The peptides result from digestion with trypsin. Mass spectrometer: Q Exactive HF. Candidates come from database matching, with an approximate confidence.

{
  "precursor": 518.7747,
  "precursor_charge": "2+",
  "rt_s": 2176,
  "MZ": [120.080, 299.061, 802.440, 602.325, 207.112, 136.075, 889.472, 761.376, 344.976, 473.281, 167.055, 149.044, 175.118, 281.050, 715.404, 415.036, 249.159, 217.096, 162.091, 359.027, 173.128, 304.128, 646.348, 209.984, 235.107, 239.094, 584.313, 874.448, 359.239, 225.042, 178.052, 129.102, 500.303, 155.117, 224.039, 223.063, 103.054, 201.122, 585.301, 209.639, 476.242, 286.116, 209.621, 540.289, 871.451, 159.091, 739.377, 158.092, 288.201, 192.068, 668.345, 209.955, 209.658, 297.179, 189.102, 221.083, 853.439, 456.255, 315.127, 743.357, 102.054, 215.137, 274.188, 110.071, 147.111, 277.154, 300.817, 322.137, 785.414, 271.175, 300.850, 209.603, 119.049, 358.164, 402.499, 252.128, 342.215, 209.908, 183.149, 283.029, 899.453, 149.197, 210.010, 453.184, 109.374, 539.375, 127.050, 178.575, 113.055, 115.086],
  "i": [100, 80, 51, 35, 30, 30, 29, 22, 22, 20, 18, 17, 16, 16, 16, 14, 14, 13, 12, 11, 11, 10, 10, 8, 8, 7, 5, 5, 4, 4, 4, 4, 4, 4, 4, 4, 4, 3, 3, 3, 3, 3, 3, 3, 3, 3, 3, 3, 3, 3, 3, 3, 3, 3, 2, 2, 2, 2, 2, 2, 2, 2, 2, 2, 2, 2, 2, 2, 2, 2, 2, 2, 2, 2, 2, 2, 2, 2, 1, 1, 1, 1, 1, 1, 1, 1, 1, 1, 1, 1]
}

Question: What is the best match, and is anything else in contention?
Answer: FSSLENALR [0.99]

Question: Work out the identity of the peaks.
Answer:
  120.08 F immonium
  802.44 y7
  602.33 y5
  207.11 a2
  889.47 y8
  473.28 y4
  175.12 y1
  715.40 y6
  217.10 b2-H2O
  173.13 SL-CO internal
  304.13 b3-H2O
  235.11 b2
  584.31 y5-H2O
  359.24 y3
  201.12 SL internal
  585.30 y5-NH3
  158.09 y1-NH3
  288.20 y2
  456.26 y4-NH3
  315.13 ENA internal
  102.05 E immonium
  322.14 b3
  785.41 y7-NH3
  271.18 y2-NH3
  342.22 y3-NH3

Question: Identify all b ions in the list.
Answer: b2 and b3.